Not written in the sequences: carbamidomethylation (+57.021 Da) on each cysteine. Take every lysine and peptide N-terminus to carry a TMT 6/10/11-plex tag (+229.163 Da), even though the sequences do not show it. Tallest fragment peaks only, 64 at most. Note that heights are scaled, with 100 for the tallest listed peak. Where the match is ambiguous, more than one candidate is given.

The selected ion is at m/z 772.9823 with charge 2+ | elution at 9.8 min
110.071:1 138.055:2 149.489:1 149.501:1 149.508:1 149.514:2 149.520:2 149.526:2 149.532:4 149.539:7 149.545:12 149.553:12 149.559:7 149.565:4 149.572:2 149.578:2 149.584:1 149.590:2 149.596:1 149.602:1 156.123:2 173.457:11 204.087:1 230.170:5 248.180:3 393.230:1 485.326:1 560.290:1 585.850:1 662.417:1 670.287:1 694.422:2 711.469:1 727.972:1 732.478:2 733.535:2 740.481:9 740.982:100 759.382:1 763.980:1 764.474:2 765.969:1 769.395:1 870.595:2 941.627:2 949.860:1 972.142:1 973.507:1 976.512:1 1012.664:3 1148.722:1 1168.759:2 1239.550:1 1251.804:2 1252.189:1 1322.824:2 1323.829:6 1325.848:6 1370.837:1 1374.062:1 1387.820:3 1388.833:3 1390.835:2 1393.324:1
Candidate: M(ox)GVAAHKK (prob. 0.90)
PTMs: oxidation on M1
Chemical formula: C60[13C]12H124N15[15N]3O16S
Theoretical neutral mass: 1543.9477 Da
Share of listed intensity explained: 45%
Backbone bonds with an ion: 5 of 7
Order taken from the database: G2-V3
What each peak is: 110.071 (imm H); 230.170 (whole tag); 733.535 (y(2)); 740.982 (parent-CH4SO^2); 763.980 (parent-H2O^2); 764.474 (parent-NH3^2); 870.595 (y(3)); 941.627 (y(4)); 1012.664 (y(5)); 1168.759 (y(7))

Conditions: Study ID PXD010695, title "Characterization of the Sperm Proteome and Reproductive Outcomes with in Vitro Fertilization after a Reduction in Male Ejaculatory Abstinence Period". The material is from Homo sapiens. Recorded for this sample: material: sperm from semen; clinical group: normal. Protein digestion was performed with trypsin. Spectra were recorded on Orbitrap Fusion using HCD fragmentation.